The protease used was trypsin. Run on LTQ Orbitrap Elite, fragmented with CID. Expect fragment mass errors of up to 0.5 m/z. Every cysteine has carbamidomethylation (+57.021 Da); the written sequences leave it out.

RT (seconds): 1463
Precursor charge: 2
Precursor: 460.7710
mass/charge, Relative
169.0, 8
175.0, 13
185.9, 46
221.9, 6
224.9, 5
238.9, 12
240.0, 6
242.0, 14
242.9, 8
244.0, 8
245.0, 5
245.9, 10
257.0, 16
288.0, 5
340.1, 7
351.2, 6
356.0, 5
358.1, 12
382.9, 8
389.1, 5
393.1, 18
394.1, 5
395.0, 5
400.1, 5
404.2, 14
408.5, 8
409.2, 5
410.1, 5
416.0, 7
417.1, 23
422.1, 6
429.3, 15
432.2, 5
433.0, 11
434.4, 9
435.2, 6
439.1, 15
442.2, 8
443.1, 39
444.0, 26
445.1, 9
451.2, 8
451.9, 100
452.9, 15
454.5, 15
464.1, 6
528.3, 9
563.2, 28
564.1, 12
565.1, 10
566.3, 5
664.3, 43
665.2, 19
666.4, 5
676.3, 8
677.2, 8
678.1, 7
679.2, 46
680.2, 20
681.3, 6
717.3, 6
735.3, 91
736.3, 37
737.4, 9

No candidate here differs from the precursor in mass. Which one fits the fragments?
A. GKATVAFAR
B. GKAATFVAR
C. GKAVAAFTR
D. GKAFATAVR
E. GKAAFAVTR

A, peptide GKATVAFAR.

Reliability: 0.99
Peak identities: y1 = 175.0, y2 = 245.9, y3 = 393.1, y4 = 464.1, y5 = 563.2, y6 = 664.3, y7 = 735.3, y8²⁺ = 432.2, b2 = 185.9, b3 = 257.0, b4 = 358.1, b6 = 528.3, y7-H2O = 717.3, b2-NH3 = 169.0, b3-H2O = 238.9, b4-H2O = 340.1, b5-H2O = 439.1, parent-H2O²⁺ = 451.9, y3 M+1 = 394.1, y5 M+1 = 564.1, y6 M+1 = 665.2, y7 M+1 = 736.3